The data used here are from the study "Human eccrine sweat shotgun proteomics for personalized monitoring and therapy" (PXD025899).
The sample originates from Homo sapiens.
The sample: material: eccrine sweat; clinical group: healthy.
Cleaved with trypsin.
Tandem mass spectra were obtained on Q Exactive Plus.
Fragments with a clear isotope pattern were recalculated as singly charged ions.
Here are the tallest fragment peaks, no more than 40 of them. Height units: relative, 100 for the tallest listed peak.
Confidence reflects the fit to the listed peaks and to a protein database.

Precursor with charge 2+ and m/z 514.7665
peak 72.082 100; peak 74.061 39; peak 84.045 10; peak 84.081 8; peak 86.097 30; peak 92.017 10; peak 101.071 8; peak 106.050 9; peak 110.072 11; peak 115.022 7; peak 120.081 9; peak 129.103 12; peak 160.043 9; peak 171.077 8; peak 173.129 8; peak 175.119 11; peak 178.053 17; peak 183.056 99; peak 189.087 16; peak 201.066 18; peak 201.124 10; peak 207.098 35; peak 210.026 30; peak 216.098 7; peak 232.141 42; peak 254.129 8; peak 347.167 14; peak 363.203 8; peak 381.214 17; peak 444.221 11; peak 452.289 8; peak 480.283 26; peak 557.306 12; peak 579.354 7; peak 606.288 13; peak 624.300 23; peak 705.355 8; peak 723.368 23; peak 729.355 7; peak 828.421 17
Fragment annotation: 106.050 -> y(1) +S, 207.098 -> y(2) +T, 624.300 -> b(6), 723.368 -> b(7) +V, 189.087 -> y(2)-H2O, 606.288 -> b(6)-H2O, 705.355 -> b(7)-H2O, 101.071 -> a(1), 216.098 -> a(2), 381.214 -> internal PPSV, 480.283 -> internal PPSVV, 579.354 -> internal PPSVVV, 72.082 -> Imm-V, 74.061 -> Imm-T, 84.045 -> Imm-Q-NH3
Peptide: QDPPSVVVTS, probability 85%; alternatively something else, probability 15%
Mods: none
Chemical formula: C44H73N11O17
Monoisotopic mass: 1027.5186 Da
Precursor mass error: -0.1 ppm
Intensity explained: 44%
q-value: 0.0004
Neutral mass: 1027.518 Da
Termini: one end was not made by the enzyme
Order not fixed by the main ion series: Q1-V6